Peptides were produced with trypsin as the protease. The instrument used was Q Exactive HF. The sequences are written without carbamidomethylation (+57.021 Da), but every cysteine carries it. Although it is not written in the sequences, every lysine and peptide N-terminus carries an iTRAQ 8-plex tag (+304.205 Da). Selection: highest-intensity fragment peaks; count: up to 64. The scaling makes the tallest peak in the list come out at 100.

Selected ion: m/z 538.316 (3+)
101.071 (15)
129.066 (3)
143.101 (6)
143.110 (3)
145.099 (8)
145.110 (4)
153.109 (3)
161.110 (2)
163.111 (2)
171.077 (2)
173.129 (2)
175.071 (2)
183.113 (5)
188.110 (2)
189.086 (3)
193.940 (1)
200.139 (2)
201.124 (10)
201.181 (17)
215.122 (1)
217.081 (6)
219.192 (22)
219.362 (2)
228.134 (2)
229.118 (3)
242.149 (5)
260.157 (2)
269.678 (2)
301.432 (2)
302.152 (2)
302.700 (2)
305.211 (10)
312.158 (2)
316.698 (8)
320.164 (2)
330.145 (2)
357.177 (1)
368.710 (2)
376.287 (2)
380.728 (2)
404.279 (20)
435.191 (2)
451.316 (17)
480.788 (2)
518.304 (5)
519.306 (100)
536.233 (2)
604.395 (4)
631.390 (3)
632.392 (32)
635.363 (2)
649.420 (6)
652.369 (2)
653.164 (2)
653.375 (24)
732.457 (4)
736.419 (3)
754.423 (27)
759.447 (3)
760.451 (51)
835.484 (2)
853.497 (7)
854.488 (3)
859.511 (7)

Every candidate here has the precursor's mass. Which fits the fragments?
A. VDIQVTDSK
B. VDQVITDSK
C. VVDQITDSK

Option A, VDIQVTDSK.

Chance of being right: 0.99
Fragment annotation:
| m/z | ion |
|---|---|
| 519.306 | b(2) |
| 760.451 | b(4) |
| 632.392 | b(3) |
| 754.423 | y(4) |
| 653.375 | y(3) |
| 404.279 | b(1) |
| 451.316 | y(1) |
| 101.071 | immonium Q |
| 305.211 | intact tag |
| 201.124 | VT internal |
| 853.497 | y(5) |
| 859.511 | b(5) |
| 217.081 | TD internal |
| 183.113 | VT-H2O internal |
| 242.149 | IQ internal |
| 604.395 | a(3) |
| 732.457 | a(4) |
| 229.118 | DI internal |
| 189.086 | TD-CO internal |
| 736.419 | y(4)-H2O |
| 368.710 | y(4)-H2O++ |
| 173.129 | VT-CO internal |
| 200.139 | QV-CO internal |
| 635.363 | y(3)-H2O |
| 835.484 | y(5)-H2O |
| 228.134 | QV internal |
| 376.287 | a(1) |
| 269.678 | y(2)++ |
| 357.177 | DIQ internal |